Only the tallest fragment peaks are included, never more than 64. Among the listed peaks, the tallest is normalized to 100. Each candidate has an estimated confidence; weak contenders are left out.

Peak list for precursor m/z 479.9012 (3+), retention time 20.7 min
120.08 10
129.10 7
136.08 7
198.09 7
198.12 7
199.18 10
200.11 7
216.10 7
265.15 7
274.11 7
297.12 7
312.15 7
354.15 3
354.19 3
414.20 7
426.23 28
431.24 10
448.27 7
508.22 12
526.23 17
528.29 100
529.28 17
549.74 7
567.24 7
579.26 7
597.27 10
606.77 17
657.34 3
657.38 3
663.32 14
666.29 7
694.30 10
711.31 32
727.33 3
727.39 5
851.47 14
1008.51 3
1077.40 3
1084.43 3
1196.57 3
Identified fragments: immonium F at 120.08; immonium Y at 136.08; b2-H2O at 198.09; b2 at 216.10; y3 at 431.24; b4-H2O at 508.22; b4 at 526.23; y4 at 528.29; b5-H2O at 579.26; b5 at 597.27; b6 at 711.31; y6 at 727.39
Best match: QSYFANAQPQQR, confident, 99%
Modified residues: none
Formula: C62H92N20O20
Calculated monoisotopic mass: 1436.6797 Da
Error: +1.5 ppm
Matched intensity: 50%
Cleavages seen: 6 of 11
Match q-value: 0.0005
Species: Cicer arietinum

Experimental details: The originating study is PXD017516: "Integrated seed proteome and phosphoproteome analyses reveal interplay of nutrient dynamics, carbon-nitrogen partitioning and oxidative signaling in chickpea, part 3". Source organism: Cicer arietinum. The sample: material: seed; extract: TiO2 phosphopeptide enrichment. The peptides come from proteins digested with trypsin. MS used: TripleTOF 6600.